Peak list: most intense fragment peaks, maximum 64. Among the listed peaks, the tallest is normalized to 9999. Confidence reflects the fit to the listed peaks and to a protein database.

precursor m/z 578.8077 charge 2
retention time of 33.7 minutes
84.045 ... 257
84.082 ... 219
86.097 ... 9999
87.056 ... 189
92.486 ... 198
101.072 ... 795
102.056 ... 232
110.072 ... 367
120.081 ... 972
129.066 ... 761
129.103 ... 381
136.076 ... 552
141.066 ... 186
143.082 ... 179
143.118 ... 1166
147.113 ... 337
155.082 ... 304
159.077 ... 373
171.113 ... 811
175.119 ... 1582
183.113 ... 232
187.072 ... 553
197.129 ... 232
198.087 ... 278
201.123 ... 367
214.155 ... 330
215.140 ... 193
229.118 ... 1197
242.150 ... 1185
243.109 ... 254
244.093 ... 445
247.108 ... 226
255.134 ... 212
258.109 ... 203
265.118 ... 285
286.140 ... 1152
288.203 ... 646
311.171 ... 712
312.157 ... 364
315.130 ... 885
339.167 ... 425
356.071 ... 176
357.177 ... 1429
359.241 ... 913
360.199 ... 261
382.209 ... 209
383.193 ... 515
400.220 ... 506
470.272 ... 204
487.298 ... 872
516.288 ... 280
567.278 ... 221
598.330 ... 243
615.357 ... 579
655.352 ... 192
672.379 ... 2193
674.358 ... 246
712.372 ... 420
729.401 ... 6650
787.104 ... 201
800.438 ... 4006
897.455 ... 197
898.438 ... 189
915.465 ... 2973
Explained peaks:
175.12,y1 +R
288.20,y2 +L
359.24,y3 +A
487.30,y4 +Q
615.36,y5 +Q
672.38,y6 +G
729.40,y7 +G
800.44,y8 +A
915.47,y9 +D
129.07,b2 +AG
242.15,b3 +L
357.18,b4 +D
470.27,y4-NH3
598.33,y5-NH3
655.35,y6-NH3
712.37,y7-NH3
897.46,y9-H2O
898.44,y9-NH3
339.17,b4-H2O
101.07,a2
214.16,a3
143.12,GL-CO internal
159.08,DA-CO internal
171.11,GL internal
187.07,DA internal
201.12,LD-CO internal
229.12,LD internal
243.11,GGQ internal
244.09,DAG internal
286.14,GLD internal
84.05,immonium Q-NH3
86.10,immonium L/I
Top hit: AGLDAGGQQALR (prob. 99%)
Mods: none | Chemical formula: C47H81N17O17 | Monoisotopic mass: 1155.5996 Da | Intensity explained: 80% | Bond coverage: 10 of 11 | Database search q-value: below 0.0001 | Source protein: Myoglobin (mb, A0A8C4ER11)

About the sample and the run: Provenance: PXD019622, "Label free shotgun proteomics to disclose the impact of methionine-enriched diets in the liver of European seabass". This one is from Dicentrarchus labrax. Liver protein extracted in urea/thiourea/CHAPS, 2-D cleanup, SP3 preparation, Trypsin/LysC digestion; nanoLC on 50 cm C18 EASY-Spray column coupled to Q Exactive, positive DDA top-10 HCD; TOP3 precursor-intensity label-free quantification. Recorded for this sample: material: liver; time: 85 days of feeding. Proteins were subjected to digestion with trypsin. Acquisition was done on Q Exactive.